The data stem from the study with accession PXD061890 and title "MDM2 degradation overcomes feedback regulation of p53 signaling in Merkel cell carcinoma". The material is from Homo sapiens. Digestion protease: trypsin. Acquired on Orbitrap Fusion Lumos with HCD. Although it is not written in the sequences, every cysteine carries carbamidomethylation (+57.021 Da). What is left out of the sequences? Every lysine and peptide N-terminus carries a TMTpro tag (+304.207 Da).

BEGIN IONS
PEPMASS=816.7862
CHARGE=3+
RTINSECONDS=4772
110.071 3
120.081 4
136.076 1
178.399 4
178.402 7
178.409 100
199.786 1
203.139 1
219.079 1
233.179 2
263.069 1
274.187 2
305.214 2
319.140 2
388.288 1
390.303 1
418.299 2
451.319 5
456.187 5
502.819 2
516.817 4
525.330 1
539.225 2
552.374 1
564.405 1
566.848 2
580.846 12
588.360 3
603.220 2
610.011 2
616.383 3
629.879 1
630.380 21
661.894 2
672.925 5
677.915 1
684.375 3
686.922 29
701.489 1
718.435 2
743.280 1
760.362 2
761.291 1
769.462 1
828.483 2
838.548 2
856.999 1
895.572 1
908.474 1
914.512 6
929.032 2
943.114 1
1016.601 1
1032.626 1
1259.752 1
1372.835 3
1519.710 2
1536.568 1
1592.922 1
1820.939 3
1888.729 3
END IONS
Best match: IGLIHGHQVIPWGDM(+15.99)ASLAL
Reliability: 99%
Mods: oxidation on M15
Elemental formula: C106[13C]7H179N27[15N]2O29S
Calculated monoisotopic mass: 2447.3320 Da
Backbone bonds with an ion: 12 of 19
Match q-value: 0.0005
Protein: Vacuolar protein sorting-associated protein 29 (VPS29, Q9UBQ0)
Protein's organism: Homo sapiens
Precursor neutral mass: 2447.337 Da
Order not shown by the fragments: G2-I4, P11-W12, M15-L18, A19-L20
Annotation: 686.922 [b(10)++] | 630.380 [b(9)++] | 580.846 [b(8)++] | 914.512 [b(14)++] | 456.187 [int(PWGD)] | 516.817 [b(7)++] | 110.071 [Imm-H] | 1372.835 [b(10)+] | 418.299 [b(1)+] | 603.220 [int(PWGDM(+15.99))] | 828.483 [b(12)++] | 305.214 [tag ion] | 838.548 [b(5)+] | 701.489 [b(4)+] | 856.999 [b(13)++] | 1259.752 [b(9)+] | 677.915 [b(10)-H2O++] | 895.572 [b(6)+] | 1032.626 [b(7)+] | 390.303 [a(1)+] | 203.139 [y(2)+]